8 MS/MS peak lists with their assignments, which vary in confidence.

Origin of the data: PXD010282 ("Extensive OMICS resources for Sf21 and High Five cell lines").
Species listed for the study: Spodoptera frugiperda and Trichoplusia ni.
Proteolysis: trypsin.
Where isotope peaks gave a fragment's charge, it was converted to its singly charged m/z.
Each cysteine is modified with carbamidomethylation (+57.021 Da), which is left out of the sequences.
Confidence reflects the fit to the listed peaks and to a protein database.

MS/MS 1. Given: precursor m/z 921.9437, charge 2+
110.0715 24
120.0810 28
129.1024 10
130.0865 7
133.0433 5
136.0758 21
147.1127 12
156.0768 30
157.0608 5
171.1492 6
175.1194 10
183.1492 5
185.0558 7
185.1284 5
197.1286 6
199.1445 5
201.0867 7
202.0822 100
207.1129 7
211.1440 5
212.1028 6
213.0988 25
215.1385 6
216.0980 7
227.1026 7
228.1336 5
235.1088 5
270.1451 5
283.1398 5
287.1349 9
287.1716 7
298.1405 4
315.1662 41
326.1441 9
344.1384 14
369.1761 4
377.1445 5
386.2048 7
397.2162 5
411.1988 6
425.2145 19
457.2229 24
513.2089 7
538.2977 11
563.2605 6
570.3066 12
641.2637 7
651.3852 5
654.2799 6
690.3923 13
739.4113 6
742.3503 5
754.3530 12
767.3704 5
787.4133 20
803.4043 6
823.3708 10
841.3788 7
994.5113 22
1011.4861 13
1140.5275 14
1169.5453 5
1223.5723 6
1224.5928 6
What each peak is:
m/z 156.0768: y(1) +H
m/z 213.0988: y(2) +G
m/z 344.1384: y(3) +M
m/z 457.2229: y(4) +L
m/z 570.3066: y(5) +I
m/z 994.5113: y(9)
m/z 202.0822: b(2) +SN
m/z 315.1662: b(3) +I
m/z 386.2048: b(4) +A
m/z 185.0558: b(2)-NH3
m/z 298.1405: b(3)-NH3
m/z 369.1761: b(4)-NH3
m/z 287.1716: a(3)
m/z 185.1284: int IA
m/z 207.1129: int SF-CO
m/z 212.1028: int PN
m/z 228.1336: int NI
m/z 235.1088: int SF
m/z 326.1441: int PNN
m/z 377.1445: int FGGD
m/z 425.2145: int PNNV
m/z 538.2977: int PNNVI
m/z 651.3852: int PNNVIL
m/z 110.0715: imm. H
m/z 120.0810: imm. F
Hits: {"SNIASFGGDPNNVILMGH": "99%"}
Error: -0.1 ppm
Share of listed intensity explained: 58%
Cleavages seen: 9 of 17
Measured neutral mass: 1841.873 Da

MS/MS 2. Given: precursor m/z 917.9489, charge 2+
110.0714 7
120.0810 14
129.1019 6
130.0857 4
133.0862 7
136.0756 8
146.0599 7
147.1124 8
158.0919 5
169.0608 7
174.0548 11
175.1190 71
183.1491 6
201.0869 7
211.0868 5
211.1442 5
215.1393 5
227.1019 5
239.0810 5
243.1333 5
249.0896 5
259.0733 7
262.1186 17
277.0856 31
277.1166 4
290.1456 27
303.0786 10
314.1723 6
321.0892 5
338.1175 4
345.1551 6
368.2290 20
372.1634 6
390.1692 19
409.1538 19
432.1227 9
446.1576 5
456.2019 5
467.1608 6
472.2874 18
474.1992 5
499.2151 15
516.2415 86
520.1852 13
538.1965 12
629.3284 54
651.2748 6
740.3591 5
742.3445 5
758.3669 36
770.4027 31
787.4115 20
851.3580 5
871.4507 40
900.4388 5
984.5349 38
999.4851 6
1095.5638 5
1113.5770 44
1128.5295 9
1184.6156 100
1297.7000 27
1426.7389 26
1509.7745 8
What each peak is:
m/z 175.1190: y(1) +R
m/z 290.1456: y(2) +D
m/z 516.2415: y(4) +PE
m/z 629.3284: y(5) +L
m/z 758.3669: y(6) +E
m/z 871.4507: y(7) +L
m/z 984.5349: y(8) +L
m/z 1113.5770: y(9) +E
m/z 1184.6156: y(10) +A
m/z 1297.7000: y(11) +I
m/z 1426.7389: y(12) +E
m/z 262.1186: b(2) +AW[Trp->Kynurenin]
m/z 409.1538: b(3) +M[Oxidation]
m/z 538.1965: b(4) +E
m/z 651.2748: b(5) +I
m/z 851.3580: b(7) +AE
m/z 158.0919: y(1)-NH3
m/z 499.2151: y(4)-NH3
m/z 740.3591: y(6)-H2O
m/z 1095.5638: y(9)-H2O
m/z 1509.7745: y(13)-CH4SO
m/z 345.1551: b(3)-CH4SO
m/z 474.1992: b(4)-CH4SO
m/z 520.1852: b(4)-H2O
m/z 183.1491: int LP-CO
m/z 201.0869: int AE
m/z 211.1442: int LP
m/z 215.1393: int EI-CO
m/z 227.1019: int PE
m/z 243.1333: int EI
m/z 249.0896: int M[Oxidation]E-CO
m/z 259.0733: int M[Oxidation]E-H2O
m/z 277.0856: int M[Oxidation]E
m/z 314.1723: int EIA
m/z 338.1175: int W[Trp->Kynurenin]M[Oxidation]
m/z 390.1692: int M[Oxidation]EI
m/z 467.1608: int W[Trp->Kynurenin]M[Oxidation]E
Hits: {"AW[Trp->Kynurenin]M[Oxidation]EIAELLELPEDR": "90%"}
Error: +0.8 ppm
Share of listed intensity explained: 76%
Cleavages seen: 12 of 14
Measured neutral mass: 1833.883 Da

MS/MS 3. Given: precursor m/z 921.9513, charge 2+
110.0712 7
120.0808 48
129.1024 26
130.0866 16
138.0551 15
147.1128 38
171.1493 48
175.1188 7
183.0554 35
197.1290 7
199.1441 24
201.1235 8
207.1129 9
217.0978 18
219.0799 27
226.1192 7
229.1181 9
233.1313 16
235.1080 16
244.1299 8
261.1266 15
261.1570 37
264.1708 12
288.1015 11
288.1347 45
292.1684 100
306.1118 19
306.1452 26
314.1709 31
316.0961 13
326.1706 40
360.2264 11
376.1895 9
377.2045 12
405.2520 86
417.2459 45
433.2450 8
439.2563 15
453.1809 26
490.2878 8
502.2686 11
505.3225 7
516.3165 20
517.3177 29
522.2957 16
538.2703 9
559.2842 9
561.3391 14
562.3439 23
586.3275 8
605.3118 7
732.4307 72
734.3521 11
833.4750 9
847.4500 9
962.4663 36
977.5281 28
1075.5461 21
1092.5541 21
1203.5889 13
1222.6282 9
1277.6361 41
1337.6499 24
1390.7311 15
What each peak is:
m/z 147.1128: y(1) +K
m/z 522.2957: y(4) +DLF
m/z 732.4307: y(6) +PL
m/z 833.4750: y(7) +T
m/z 977.5281: y(9) +GS
m/z 1092.5541: y(10) +N[Deamidated]
m/z 1277.6361: y(12) +GQ
m/z 1390.7311: y(13) +L
m/z 235.1080: b(2) +FS
m/z 306.1452: b(3) +A
m/z 453.1809: b(4) +M[Oxidation]
m/z 129.1024: y(1)-H2O
m/z 130.0866: y(1)-NH3
m/z 1075.5461: y(10)-NH3
m/z 538.2703: y(10)-NH3^2+
m/z 1203.5889: y(11)-NH3
m/z 217.0978: b(2)-H2O
m/z 288.1347: b(3)-H2O
m/z 502.2686: b(5)-CH4SO
m/z 559.2842: b(6)-CH4SO
m/z 207.1129: a(2)
m/z 288.1015: int SAM[Oxidation]-H2O
m/z 306.1118: int SAM[Oxidation]
m/z 326.1706: int PLD
m/z 376.1895: int DLF
m/z 439.2563: int PLDL
m/z 586.3275: int PLDLF
m/z 120.0808: imm. F
Hits: {"FSAM[Oxidation]LGQN[Deamidated]GSTPLDLFK": "99%"}
Error: +0.6 ppm
Share of listed intensity explained: 45%
Cleavages seen: 10 of 16
Measured neutral mass: 1841.888 Da

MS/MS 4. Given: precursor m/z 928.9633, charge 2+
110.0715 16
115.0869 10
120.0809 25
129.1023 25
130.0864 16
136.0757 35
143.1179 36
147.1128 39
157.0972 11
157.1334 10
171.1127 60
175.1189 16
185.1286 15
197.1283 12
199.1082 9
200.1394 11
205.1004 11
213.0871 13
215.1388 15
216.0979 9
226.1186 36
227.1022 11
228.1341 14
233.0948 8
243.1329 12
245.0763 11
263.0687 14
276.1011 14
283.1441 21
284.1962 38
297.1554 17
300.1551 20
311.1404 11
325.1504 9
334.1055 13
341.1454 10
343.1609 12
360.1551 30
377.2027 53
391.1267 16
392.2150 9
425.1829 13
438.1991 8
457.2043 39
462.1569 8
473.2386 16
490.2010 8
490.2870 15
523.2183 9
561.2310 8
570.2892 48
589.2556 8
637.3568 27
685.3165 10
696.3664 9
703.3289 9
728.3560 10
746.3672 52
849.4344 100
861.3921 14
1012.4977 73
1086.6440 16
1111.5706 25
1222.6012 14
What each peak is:
m/z 147.1128: y(1) +K
m/z 377.2027: y(3) +TE
m/z 490.2870: y(4) +I
m/z 637.3568: y(5) +F
m/z 849.4344: y(7) +PD
m/z 1012.4977: y(8) +Y
m/z 1111.5706: y(9) +V
m/z 171.1127: b(2) +AV
m/z 284.1962: b(3) +L
m/z 129.1023: y(1)-H2O
m/z 130.0864: y(1)-NH3
m/z 1222.6012: y(10)-NH3
m/z 685.3165: y(11)-NH3^2+
m/z 143.1179: a(2)
m/z 157.1334: int LA-CO
m/z 185.1286: int LA
m/z 197.1283: int IT-H2O
m/z 200.1394: int QV-CO
m/z 213.0871: int PD
m/z 215.1388: int IT
m/z 228.1341: int QV
m/z 263.0687: int DM[Oxidation]
m/z 276.1011: int M[Oxidation]Q
m/z 300.1551: int LAD
m/z 334.1055: int ADM[Oxidation]
m/z 360.1551: int PDF
m/z 391.1267: int DM[Oxidation]Q
m/z 473.2386: int PDFI
m/z 523.2183: int YPDF
m/z 703.3289: int PDFITE
m/z 120.0809: imm. F
m/z 136.0757: imm. Y
Hits: {"AVLADM[Oxidation]QVYPDFITEK at M+1": "99%"}
Share of listed intensity explained: 63%
Cleavages seen: 9 of 15
Measured neutral mass: 1855.912 Da (M+1 peak)

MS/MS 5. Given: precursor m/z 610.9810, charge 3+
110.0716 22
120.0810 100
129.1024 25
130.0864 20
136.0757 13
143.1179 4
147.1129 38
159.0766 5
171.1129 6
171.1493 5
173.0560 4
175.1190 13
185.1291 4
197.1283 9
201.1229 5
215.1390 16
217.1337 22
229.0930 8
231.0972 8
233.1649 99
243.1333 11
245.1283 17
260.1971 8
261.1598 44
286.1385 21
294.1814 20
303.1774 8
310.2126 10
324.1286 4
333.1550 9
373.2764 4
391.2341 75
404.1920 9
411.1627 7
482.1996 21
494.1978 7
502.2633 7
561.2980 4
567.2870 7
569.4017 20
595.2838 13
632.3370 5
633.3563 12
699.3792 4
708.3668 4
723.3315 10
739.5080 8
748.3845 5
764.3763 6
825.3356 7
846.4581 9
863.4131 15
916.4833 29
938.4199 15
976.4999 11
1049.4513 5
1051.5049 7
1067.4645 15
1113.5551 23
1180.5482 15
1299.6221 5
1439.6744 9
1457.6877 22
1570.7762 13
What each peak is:
m/z 147.1129: y(1) +K
m/z 294.1814: y(2) +F
m/z 391.2341: y(3) +P
m/z 633.3563: y(5) +LE
m/z 748.3845: y(6) +D
m/z 863.4131: y(7) +D
m/z 976.4999: y(8) +I
m/z 1113.5551: y(9) +H
m/z 1299.6221: y(11) +GE
m/z 1457.6877: y(13) +GT
m/z 1570.7762: y(14) +I
m/z 261.1598: b(2) +IF
m/z 129.1024: y(1)-H2O
m/z 130.0864: y(1)-NH3
m/z 502.2633: y(4)-H2O
m/z 1439.6744: y(13)-H2O
m/z 233.1649: a(2)
m/z 143.1179: int IG-CO
m/z 159.0766: int GT
m/z 171.1129: int IG
m/z 215.1390: int LE-CO
m/z 217.1337: int PF-CO
m/z 243.1333: int LE
m/z 245.1283: int PF
m/z 324.1286: int GEH
m/z 110.0716: imm. H
m/z 120.0810: imm. F
Hits: {"IFIGTGEHIDDLEPFK": "99%"}
Error: +0.7 ppm
Share of listed intensity explained: 65%
Cleavages seen: 11 of 15
Measured neutral mass: 1829.921 Da

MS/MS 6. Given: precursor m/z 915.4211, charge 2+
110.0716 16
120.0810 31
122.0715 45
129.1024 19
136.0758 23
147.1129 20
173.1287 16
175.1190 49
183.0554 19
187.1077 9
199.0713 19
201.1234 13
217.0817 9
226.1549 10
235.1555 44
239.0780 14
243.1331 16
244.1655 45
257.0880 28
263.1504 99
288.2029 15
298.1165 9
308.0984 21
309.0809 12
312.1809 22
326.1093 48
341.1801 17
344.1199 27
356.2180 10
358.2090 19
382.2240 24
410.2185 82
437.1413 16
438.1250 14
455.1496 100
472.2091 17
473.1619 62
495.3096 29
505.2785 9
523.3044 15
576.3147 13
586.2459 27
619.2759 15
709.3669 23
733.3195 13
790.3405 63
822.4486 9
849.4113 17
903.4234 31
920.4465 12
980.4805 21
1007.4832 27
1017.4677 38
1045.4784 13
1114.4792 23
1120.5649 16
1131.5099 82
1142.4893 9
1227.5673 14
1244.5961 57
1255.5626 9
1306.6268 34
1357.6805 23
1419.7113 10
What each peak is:
m/z 175.1190: y(1) +R
m/z 312.1809: y(2) +H
m/z 472.2091: y(3) +C
m/z 619.2759: y(4) +F
m/z 733.3195: y(5) +N
m/z 790.3405: y(6) +G
m/z 903.4234: y(7) +L
m/z 1017.4677: y(8) +N
m/z 1131.5099: y(9) +N
m/z 1244.5961: y(10) +L
m/z 1357.6805: y(11) +L
m/z 257.0880: b(2) +[Formyl]-NN
m/z 344.1199: b(3) +S
m/z 473.1619: b(4) +E
m/z 586.2459: b(5) +L
m/z 1114.4792: y(9)-NH3
m/z 1227.5673: y(10)-NH3
m/z 239.0780: b(2)-H2O
m/z 326.1093: b(3)-H2O
m/z 455.1496: b(4)-H2O
m/z 199.0713: int SE-H2O
m/z 217.0817: int SE
m/z 243.1331: int EL
m/z 356.2180: int ELL
m/z 110.0716: imm. H
m/z 120.0810: imm. F
Hits: {"[Formyl]-NNSELLNNLGNFCHR": "90%"}
Error: +0.1 ppm
Share of listed intensity explained: 50%
Cleavages seen: 13 of 14
Measured neutral mass: 1828.828 Da

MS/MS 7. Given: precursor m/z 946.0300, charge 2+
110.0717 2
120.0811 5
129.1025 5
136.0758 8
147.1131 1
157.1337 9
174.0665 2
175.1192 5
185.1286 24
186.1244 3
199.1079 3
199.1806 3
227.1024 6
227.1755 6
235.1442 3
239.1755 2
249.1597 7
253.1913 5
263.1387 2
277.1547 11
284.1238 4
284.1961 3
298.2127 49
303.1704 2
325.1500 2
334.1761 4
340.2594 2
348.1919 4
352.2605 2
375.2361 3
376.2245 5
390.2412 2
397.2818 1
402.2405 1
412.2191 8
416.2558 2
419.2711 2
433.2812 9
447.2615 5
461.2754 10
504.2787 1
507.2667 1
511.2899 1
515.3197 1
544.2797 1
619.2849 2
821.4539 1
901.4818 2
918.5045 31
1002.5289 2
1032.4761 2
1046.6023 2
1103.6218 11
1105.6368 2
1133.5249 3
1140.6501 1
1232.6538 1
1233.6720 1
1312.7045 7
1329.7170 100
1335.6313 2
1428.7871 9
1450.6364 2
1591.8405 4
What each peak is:
m/z 175.1192: y(1) +R
m/z 375.2361: y(3) +LS
m/z 504.2787: y(4) +E
m/z 821.4539: y(7) +GLF
m/z 918.5045: y(8) +P
m/z 1046.6023: y(9) +K
m/z 1103.6218: y(10) +G
m/z 1232.6538: y(11) +E
m/z 1329.7170: y(12) +P
m/z 1428.7871: y(13) +V
m/z 1591.8405: y(14) +Y
m/z 185.1286: b(2) +AI
m/z 298.2127: b(3) +L
m/z 461.2754: b(4) +Y
m/z 901.4818: y(8)-NH3
m/z 157.1337: a(2)
m/z 433.2812: a(4)
m/z 186.1244: int GK
m/z 199.1079: int PE-CO
m/z 199.1806: int IL-CO
m/z 227.1024: int PE
m/z 227.1755: int IL
m/z 235.1442: int YV-CO
m/z 249.1597: int LY-CO
m/z 263.1387: int YV
m/z 277.1547: int LY
m/z 284.1238: int PEG
m/z 376.2245: int LYV
m/z 390.2412: int ILY
m/z 412.2191: int PEGK
m/z 544.2797: int PGLFE
m/z 120.0811: imm. F
m/z 136.0758: imm. Y
Hits: {"AILYVPEGKPGLFELSR at M+2": "99%"}
Share of listed intensity explained: 83%
Cleavages seen: 12 of 16
Measured neutral mass: 1890.045 Da (M+2 peak)

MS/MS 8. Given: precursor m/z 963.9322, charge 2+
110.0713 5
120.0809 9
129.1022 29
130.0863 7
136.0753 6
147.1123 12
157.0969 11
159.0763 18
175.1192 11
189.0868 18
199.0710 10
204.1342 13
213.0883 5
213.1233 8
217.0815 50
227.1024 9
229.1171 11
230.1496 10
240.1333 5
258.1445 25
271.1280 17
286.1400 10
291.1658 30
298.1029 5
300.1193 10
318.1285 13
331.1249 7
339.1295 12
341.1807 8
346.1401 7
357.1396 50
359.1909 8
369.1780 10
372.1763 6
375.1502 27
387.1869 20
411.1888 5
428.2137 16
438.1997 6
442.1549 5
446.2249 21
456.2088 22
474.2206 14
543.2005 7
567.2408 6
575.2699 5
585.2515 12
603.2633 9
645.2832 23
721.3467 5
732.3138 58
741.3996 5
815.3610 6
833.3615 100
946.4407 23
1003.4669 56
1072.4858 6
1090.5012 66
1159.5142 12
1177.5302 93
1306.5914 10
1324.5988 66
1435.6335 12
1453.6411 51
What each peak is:
m/z 147.1123: y(1) +K
m/z 204.1342: y(2) +G
m/z 291.1658: y(3) +S
m/z 645.2832: y(6) +N[Ammonia-loss]QE
m/z 732.3138: y(7) +S
m/z 833.3615: y(8) +T
m/z 946.4407: y(9) +I
m/z 1003.4669: y(10) +G
m/z 1090.5012: y(11) +S
m/z 1177.5302: y(12) +S
m/z 1324.5988: y(13) +F
m/z 1453.6411: y(14) +E
m/z 217.0815: b(2) +SE
m/z 318.1285: b(3) +T
m/z 375.1502: b(4) +G
m/z 474.2206: b(5) +V
m/z 603.2633: b(6) +E
m/z 129.1022: y(1)-H2O
m/z 130.0863: y(1)-NH3
m/z 1072.4858: y(11)-H2O
m/z 1159.5142: y(12)-H2O
m/z 1306.5914: y(13)-H2O
m/z 1435.6335: y(14)-H2O
m/z 199.0710: b(2)-H2O
m/z 300.1193: b(3)-H2O
m/z 357.1396: b(4)-H2O
m/z 456.2088: b(5)-H2O
m/z 585.2515: b(6)-H2O
m/z 189.0868: a(2)
m/z 446.2249: a(5)
m/z 575.2699: a(6)
m/z 157.0969: int GV
m/z 159.0763: int TG
m/z 229.1171: int VE
m/z 240.1333: int TGV-H2O
m/z 258.1445: int TGV
m/z 286.1400: int GVE
m/z 359.1909: int SGIT
m/z 387.1869: int ETGV
m/z 442.1549: int SN[Ammonia-loss]QE
m/z 120.0809: imm. F
Hits: {"SETGVEFSSGITSN[Ammonia-loss]QESGK": "50%", "SETGVEFSSGITSNQ[Ammonia-loss]ESGK": "25%"}
Measured neutral mass: 1925.850 Da